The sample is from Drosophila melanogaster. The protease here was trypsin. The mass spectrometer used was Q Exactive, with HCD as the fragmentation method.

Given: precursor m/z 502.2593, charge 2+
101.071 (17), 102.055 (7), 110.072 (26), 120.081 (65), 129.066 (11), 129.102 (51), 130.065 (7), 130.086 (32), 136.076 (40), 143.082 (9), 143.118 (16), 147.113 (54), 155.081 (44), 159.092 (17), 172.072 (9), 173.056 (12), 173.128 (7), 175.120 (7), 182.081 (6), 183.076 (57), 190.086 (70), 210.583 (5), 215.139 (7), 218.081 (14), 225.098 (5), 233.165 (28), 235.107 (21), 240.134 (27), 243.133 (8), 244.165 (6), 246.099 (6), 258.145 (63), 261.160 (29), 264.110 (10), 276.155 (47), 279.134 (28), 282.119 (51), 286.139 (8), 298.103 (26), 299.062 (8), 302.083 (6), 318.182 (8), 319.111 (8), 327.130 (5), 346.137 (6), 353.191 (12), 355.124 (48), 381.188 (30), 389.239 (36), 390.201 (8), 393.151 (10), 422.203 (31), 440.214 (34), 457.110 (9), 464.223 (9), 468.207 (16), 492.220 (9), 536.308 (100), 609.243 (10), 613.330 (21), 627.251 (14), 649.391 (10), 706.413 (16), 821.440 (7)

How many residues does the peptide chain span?
Residue count: 9.

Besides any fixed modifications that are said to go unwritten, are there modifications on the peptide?
Yes, the peptide bears cyclisation to pyroglutamate on the N-terminus.

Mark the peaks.
y1+ 147.11 | y2+ 276.16 | y3+ 389.24 | y4+ 536.31 | y5+ 649.39 | y6+ 706.41 | y7+ 821.44 | b2+ 183.08 | b3+ 298.10 | b4+ 355.12 | b5+ 468.21 | y1-H2O+ 129.10 | y1-NH3+ 130.09 | y2-H2O+ 258.15 | a2+ 155.08 | a4+ 327.13 | a5+ 440.21 | internal-DG 173.06 | internal-LE-CO 215.14 | internal-IF-CO 233.17 | internal-LE 243.13 | internal-IF 261.16 | internal-DGI 286.14 | internal-GIF 318.18 | internal-FLE 390.20 | Imm-Q 101.07 | Imm-E 102.06 | Imm-F 120.08

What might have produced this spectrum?
  [Gln->pyro-Glu]-QADGIFLEK, 99%

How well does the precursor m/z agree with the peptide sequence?
The calculated m/z is 502.2584, so the error is +1.8 ppm.